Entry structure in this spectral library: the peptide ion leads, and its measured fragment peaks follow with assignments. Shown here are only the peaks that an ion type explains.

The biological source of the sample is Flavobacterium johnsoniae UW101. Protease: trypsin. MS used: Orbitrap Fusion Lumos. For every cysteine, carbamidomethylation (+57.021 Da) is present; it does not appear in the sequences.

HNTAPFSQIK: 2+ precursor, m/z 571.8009
110.071 100 imm(H)
129.102 18 y1-18
130.086 12 y1-17
147.113 26 y1
216.098 13 int(NT)
235.083 15 b2-17
252.109 52 b2
260.197 13 y2
261.126 17 b5^2
353.158 13 b3
378.176 13 b7^2
424.195 19 b4
475.287 22 y4
562.801 9 precursor-18^2
668.313 12 b6
719.407 57 y6
790.447 20 y7
873.484 16 y8-18
883.405 25 b8
891.493 50 y8
1005.537 41 y9
P(correct): 0.99

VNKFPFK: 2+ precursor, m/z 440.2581
120.081 20 imm(F)
129.102 69 y1-18
130.086 16 y1-17
147.113 43 y1
294.181 19 y2
390.214 19 int(NKF)
391.234 100 y3
538.303 44 y4
780.440 43 y6
P(correct): 0.99

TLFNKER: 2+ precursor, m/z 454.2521
120.080 18 imm(F)
175.118 16 y1
187.143 100 a2
215.138 18 b2
262.118 2 int(FN)
273.653 3 y4^2
304.161 4 y2
338.673 2 y5-17^2
347.186 15 y5^2
403.728 6 y6^2
415.227 2 y3-17
432.256 9 y3
519.254 3 int(FNKE)
529.271 6 y4-17
546.298 32 y4
676.339 11 y5-17
693.365 93 y5
806.449 5 y6
P(correct): 0.99

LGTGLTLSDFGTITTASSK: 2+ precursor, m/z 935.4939
171.113 17 b2
234.145 15 y2
254.150 25 b3-18
272.160 31 b3
301.187 19 a4
311.172 22 b4-18
321.178 24 y3
329.183 21 b4
392.215 34 y4
493.262 42 y5
525.305 40 b6-18
594.310 74 y6
707.397 24 y7
808.444 14 y8
865.464 33 y9
994.523 19 y10-18
1012.530 47 y10
1127.559 52 y11
1196.572 18 y12-18
1214.590 100 y12
1327.676 46 y13
1428.723 71 y14
P(correct): 0.99

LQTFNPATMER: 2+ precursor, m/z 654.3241
120.080 5 imm(F)
169.097 1 int(PA)
175.119 8 y1
212.103 3 int(NP)
214.155 2 a2
221.128 4 int(TF-28)
225.123 12 b2-17
230.113 3 int(QT)
242.150 28 b2
249.123 3 int(TF)
262.118 3 int(FN)
304.162 3 y2
325.187 7 b3-18
326.171 2 b3-17
343.198 9 b3
345.156 1 int(TFN-18)
352.674 2 y6^2
359.171 2 int(FNP)
363.166 3 int(TFN)
435.202 4 y3
472.256 1 b4-18
536.250 5 y4
587.283 2 b5-17
588.777 5 y10-18^2
607.287 5 y5
686.328 2 y6-18
687.314 4 y6-17
704.339 73 y6
800.372 2 y7-18
801.358 4 y7-17
818.382 38 y7
965.450 35 y8
1048.487 3 y9-18
1066.497 100 y9
1177.532 6 y10-17
1194.557 2 y10
P(correct): 0.99